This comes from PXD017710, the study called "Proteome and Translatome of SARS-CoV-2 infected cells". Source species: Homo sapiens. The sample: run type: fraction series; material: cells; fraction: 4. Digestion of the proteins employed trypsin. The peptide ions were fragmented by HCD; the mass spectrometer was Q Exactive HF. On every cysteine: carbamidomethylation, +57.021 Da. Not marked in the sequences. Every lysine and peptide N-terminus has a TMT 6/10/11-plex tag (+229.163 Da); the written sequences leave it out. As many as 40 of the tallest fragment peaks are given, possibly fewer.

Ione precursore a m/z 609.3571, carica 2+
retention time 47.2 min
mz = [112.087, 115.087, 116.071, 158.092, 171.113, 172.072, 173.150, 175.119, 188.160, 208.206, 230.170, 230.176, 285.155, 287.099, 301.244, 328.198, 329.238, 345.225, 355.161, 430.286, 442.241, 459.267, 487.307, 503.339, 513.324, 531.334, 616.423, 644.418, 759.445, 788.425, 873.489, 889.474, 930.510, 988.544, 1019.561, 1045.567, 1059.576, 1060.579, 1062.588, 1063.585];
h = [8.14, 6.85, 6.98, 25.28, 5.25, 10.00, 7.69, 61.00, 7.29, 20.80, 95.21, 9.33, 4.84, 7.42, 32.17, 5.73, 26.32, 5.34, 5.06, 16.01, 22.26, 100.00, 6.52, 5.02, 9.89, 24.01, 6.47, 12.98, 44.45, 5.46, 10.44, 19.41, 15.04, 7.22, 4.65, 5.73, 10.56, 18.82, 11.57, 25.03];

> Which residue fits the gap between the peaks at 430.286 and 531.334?
With a residue mass of 101.048, threonine (T) matches the gap of 101.048.

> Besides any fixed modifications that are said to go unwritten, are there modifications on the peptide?
Modifications to report: none.

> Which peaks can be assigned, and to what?
  175.12 y1 +R
  345.23 y3 +GL
  459.27 y4 +N
  788.43 y7 +TLD
  889.47 y8 +T
  329.24 b1 +V
  430.29 b2 +T
  531.33 b3 +T
  644.42 b4 +L
  759.45 b5 +D
  873.49 b6 +N
  930.51 b7 +G
  158.09 y1-NH3
  328.20 y3-NH3
  442.24 y4-NH3
  513.32 b3-H2O
  301.24 a1
  503.34 a3
  616.42 a4
  171.11 GL internal
  172.07 NG internal
  285.16 NGL internal
  287.10 DNG internal
  112.09 immonium R-NH3
  230.17 tag ion

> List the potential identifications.
VTTLDNGLR
Confidence in the match: secure
Alternatives: none in contention